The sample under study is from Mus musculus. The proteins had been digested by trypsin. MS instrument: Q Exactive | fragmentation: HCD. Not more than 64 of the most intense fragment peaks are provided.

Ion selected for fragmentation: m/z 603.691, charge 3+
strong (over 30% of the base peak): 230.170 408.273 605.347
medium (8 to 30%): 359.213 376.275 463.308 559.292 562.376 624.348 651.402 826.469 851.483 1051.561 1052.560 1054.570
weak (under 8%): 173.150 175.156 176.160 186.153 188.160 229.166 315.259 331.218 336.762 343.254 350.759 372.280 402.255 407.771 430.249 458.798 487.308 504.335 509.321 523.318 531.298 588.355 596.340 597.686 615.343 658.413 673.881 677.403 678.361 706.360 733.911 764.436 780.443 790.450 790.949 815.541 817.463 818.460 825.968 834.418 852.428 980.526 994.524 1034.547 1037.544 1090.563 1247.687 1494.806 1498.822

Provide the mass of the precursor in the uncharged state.
A neutral mass of 1808.051 Da follows from (m/z − 1.00728) × 3.

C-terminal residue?
K, that is, lysine.

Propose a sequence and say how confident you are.
[TMT6plex]-LK[TMT6plex]DTESDVSK[TMT6plex], probability 99%

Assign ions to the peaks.
- 376.275: y1
- 463.308: y2
- 562.376: y3
- 677.403: y4
- 764.436: y5
- 994.524: y7
- 733.911: y9++
- 343.254: b1
- 350.759: b2++
- 815.541: b3
- 408.273: b3++
- 458.798: b4++
- 523.318: b5++
- 1247.687: b7
- 624.348: b7++
- 673.881: b8++
- 615.343: b7-H2O++
- 315.259: a1
- 597.686: precursor-H2O+++
- 230.170: intact tag

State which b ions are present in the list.
b1, b2, b3, b4, b5, b7 and b8.

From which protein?
Kinectin (Ktn1, Q61595), residues 929 to 938 (shared; other genes: 1).